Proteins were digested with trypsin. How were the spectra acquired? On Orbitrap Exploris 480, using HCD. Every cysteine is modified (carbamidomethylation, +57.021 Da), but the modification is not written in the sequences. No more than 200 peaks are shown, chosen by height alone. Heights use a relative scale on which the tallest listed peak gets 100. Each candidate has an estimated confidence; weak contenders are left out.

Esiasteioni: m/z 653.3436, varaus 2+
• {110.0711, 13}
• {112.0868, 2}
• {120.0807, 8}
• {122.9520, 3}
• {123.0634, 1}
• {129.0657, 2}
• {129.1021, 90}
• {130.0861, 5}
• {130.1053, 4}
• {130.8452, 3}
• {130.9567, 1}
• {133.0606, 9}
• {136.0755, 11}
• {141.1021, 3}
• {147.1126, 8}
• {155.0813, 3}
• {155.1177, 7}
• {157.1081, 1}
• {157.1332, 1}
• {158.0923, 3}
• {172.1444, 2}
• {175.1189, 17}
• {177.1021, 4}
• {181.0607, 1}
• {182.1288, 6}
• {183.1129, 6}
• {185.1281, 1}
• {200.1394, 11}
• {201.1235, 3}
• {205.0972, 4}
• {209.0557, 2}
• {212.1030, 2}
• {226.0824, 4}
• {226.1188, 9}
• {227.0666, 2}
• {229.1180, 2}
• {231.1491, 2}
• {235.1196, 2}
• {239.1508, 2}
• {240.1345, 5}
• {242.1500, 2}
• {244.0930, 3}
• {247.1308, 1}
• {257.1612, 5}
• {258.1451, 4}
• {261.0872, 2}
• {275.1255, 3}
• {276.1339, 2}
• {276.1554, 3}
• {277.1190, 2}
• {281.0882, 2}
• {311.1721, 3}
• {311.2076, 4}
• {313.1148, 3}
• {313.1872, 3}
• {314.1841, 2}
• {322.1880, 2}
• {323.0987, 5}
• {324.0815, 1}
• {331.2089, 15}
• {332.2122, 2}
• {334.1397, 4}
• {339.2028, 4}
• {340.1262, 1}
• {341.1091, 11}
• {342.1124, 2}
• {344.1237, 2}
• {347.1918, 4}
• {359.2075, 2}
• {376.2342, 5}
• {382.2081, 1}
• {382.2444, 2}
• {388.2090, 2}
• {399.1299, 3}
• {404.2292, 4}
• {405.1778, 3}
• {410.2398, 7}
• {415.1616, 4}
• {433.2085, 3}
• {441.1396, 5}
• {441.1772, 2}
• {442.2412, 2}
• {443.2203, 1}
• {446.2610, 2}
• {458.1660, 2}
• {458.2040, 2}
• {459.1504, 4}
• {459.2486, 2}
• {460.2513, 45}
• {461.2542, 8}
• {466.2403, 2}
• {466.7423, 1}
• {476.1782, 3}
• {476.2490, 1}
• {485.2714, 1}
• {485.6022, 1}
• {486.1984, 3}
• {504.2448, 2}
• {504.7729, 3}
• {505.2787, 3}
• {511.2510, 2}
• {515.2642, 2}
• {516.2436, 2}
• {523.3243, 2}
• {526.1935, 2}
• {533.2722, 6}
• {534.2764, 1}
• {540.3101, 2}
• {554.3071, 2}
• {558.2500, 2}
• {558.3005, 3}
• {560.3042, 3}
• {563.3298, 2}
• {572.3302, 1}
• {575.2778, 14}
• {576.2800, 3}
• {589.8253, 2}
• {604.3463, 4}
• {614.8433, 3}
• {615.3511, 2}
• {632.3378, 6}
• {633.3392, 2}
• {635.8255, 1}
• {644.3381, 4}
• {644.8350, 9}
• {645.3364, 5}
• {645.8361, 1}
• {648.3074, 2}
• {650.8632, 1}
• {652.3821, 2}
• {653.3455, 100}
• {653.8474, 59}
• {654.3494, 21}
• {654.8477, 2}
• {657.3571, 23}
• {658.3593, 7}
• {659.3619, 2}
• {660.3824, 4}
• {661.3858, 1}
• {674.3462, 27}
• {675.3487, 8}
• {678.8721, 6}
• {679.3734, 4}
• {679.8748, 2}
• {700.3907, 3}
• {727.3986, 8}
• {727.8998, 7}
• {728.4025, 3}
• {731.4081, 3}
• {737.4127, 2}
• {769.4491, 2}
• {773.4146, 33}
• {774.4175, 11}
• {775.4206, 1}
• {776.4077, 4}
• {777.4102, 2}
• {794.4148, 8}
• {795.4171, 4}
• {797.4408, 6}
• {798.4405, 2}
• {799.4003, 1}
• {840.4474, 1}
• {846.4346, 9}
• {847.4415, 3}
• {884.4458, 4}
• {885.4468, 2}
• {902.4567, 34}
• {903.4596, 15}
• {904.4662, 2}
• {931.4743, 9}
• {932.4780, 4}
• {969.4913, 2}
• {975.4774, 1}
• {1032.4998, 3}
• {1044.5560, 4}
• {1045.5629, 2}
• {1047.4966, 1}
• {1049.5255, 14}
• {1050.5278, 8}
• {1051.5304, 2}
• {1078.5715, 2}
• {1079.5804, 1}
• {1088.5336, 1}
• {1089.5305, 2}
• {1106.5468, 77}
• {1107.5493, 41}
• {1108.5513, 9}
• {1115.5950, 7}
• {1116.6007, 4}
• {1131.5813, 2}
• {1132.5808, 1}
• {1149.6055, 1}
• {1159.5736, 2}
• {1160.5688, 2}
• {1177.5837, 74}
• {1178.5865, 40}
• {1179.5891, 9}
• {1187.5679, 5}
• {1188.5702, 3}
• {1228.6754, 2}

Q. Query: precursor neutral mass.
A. Neutral mass = 2 × (m/z − 1.00728) = 1304.673 Da.

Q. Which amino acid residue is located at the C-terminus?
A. Arginine [R].

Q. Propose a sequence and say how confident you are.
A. KAGFEVVDEGVR 99%

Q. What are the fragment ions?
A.
653.3455 → precursor++
1106.5468 → y10
1177.5837 → y11
653.8474 → precursor++ iso1
460.2513 → y4
1107.5493 → y10 iso1
1178.5865 → y11 iso1
902.4567 → y8
773.4146 → y7
674.3462 → y6
654.3494 → precursor++ iso2
175.1189 → y1
331.2089 → y3
903.4596 → y8 iso1
1049.5255 → y9
575.2778 → y5
200.1394 → b2
774.4175 → y7 iso1
644.8350 → precursor-NH3++
1179.5891 → y11 iso2
846.4346 → b8
1108.5513 → y10 iso2
461.2542 → y4 iso1
1050.5278 → y9 iso1
120.0807 → immonium F
675.3487 → y6 iso1
183.1129 → b2-NH3
632.3378 → b6
182.1288 → b2-H2O
533.2722 → b5
376.2342 → a4
645.3364 → precursor-NH3++ iso1
257.1612 → b3
240.1345 → b3-NH3
644.3381 → precursor-H2O++
884.4458 → y8-H2O
604.3463 → a6
177.1021 → int GF-CO
404.2292 → b4
334.1397 → int GFE
205.0972 → int GF
847.4415 → b8 iso1
405.1778 → int AGFE
505.2787 → a5
158.0923 → y1-NH3
1032.4998 → b10
576.2800 → y5 iso1
201.1235 → int EV-CO
731.4081 → b7
433.2085 → int GFEV
442.2412 → y4-H2O
277.1190 → int FE
276.1339 → int AGF
904.4662 → y8 iso2
129.0657 → int AG
885.4468 → y8-H2O iso1
172.1444 → a2
229.1180 → int EV
314.1841 → y3-NH3
516.2436 → b5-NH3
332.2122 → y3 iso1
558.2500 → y5-NH3
1159.5736 → y11-H2O
633.3392 → b6 iso1
1051.5304 → y9 iso2
1089.5305 → y10-NH3
239.1508 → b3-H2O
654.8477 → precursor++ iso3
112.0868 → immonium R-NH3
1160.5688 → y11-H2O iso1
515.2642 → b5-H2O
157.1081 → y1-H2O
975.4774 → b9
443.2203 → y4-NH3
645.8361 → precursor-NH3++ iso2
534.2764 → b5 iso1
1088.5336 → y10-H2O
775.4206 → y7 iso2

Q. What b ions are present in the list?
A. b2, b3, b4, b5, b6, b7, b8, b9 and b10.

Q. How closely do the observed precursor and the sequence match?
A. The deviation from the calculated m/z of 653.3435 is +0.1 ppm.